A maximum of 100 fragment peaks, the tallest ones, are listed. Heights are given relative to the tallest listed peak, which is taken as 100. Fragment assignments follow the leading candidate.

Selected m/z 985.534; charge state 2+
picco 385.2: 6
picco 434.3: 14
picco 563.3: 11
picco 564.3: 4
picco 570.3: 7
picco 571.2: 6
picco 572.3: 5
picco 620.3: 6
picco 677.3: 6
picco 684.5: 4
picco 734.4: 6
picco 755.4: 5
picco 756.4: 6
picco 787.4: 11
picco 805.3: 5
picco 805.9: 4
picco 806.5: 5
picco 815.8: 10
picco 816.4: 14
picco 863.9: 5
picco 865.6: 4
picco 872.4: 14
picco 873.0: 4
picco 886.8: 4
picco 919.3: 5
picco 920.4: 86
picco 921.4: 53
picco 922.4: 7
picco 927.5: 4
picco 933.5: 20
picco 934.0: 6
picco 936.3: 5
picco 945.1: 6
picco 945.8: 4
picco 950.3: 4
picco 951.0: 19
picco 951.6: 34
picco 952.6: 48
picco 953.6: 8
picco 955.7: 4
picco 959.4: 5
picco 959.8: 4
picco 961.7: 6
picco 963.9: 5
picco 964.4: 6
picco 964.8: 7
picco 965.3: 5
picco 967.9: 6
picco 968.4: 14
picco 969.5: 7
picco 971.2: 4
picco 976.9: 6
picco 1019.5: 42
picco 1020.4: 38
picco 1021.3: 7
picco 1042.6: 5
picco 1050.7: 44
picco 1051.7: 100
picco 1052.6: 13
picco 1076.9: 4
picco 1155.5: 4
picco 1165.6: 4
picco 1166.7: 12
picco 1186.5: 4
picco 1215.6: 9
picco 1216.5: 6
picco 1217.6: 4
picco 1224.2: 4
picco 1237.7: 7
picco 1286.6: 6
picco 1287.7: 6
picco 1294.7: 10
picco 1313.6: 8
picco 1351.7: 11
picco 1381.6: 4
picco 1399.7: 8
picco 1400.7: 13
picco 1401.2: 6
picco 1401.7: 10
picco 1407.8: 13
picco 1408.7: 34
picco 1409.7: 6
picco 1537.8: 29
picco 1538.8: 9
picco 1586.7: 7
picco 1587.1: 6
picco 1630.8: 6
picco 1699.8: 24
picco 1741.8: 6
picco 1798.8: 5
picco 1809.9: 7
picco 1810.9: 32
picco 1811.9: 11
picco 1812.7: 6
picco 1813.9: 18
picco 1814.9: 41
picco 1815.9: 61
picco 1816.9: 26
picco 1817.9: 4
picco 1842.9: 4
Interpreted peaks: {"y3 +LPR": 385.2, "y5 +LW": 684.5, "y6 +A": 755.4, "y8 +PV": 951.6, "y9 +V": 1050.7, "y10 +D": 1165.6, "y14": 1407.8, "b1 +[+304.2071]-E": 434.3, "b2 +E": 563.3, "b3 +G": 620.3, "b4 +G": 677.3, "b5 +G": 734.4, "b6 +A": 805.3, "b7 +D": 920.4, "b8 +V": 1019.5, "b10 +PV": 1215.6, "b11 +A": 1286.6, "b12 +L": 1399.7, "b6-H2O": 787.4, "b2 isotope": 564.3, "b7 isotope": 921.4, "b10 isotope": 1216.5}
Candidate: [+304.2071]-EEGGGADVPVALWLPR
Est. probability: 0.99
Mods: a TMTpro tag on the N-terminus; Molecular formula: C83[13C]7H141N21[15N]2O26; Cleavages seen: 12 of 15; Precursor neutral mass: 1969.053 Da; Stretches of unproven order: P9-V10, L14-R16

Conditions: Species: Streptomyces formicae. Digestion of the proteins employed trypsin. Instrument = Orbitrap Eclipse; fragmentation = CID. Fragment masses are of low resolution, good to about 0.5 m/z.